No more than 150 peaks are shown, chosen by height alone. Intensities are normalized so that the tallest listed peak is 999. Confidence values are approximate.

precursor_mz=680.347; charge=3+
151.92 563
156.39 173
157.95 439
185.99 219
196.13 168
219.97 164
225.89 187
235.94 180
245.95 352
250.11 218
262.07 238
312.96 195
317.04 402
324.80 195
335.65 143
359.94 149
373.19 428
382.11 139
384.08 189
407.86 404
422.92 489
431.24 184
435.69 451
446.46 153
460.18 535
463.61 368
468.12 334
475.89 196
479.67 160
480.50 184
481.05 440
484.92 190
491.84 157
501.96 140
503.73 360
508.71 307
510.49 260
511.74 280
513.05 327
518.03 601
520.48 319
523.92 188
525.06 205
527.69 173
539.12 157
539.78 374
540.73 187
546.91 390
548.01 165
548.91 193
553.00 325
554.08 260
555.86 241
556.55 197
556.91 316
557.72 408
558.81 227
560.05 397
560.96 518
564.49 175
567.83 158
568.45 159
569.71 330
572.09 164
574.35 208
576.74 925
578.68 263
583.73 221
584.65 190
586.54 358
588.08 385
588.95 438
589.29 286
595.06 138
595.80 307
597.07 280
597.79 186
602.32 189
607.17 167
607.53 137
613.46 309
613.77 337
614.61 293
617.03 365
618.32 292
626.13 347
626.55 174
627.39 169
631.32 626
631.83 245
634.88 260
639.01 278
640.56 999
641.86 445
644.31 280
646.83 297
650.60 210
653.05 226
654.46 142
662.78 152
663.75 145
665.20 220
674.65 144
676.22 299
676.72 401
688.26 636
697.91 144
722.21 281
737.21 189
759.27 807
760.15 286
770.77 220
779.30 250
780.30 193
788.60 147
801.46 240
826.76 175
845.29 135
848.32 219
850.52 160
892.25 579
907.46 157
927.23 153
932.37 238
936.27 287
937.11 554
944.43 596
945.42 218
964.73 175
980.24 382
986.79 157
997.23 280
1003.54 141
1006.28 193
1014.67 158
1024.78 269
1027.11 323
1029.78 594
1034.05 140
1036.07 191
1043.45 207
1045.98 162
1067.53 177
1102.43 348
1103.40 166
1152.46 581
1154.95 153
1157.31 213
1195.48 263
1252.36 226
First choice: VRPPGGASGSASAGQAVTDTPR
Estimated probability: 99%
Could also be: none in contention
Molecular formula: C83H139N29O31; Matched intensity: 17%; Backbone bonds with an ion: 10 of 21; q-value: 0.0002; Source protein: LysM peptidoglycan-binding domain-containing protein (H16_A1170, Q0KCG0); Position in protein: 85-106; Measured neutral mass: 2038.019 Da; Order taken from the database: V1-R2, P3-S8, S10-A11, V17-D19, T20-R22
Ion assignments:
373.19: y3
513.05: b12++
576.74: b14++
676.72: b16++
688.26: y6
722.21: b8
759.27: y7
760.15: y7 iso1
779.30: b9
848.32: b10-H2O
892.25: y20++
944.43: y9
945.42: y9 iso1
1102.43: y11
1103.40: y11 iso1
1152.46: b14

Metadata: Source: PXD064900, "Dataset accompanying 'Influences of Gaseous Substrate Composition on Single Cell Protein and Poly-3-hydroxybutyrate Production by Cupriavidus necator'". Taxon: Cupriavidus necator H16. Experimental condition: strain: H16 (ATCC 17699); material: cell pellet; medium: defined minimal medium DSM 55 modified. The digestion used trypsin. What were the spectra measured on? Orbitrap Fusion Lumos. Expect fragment mass errors of up to 0.5 m/z.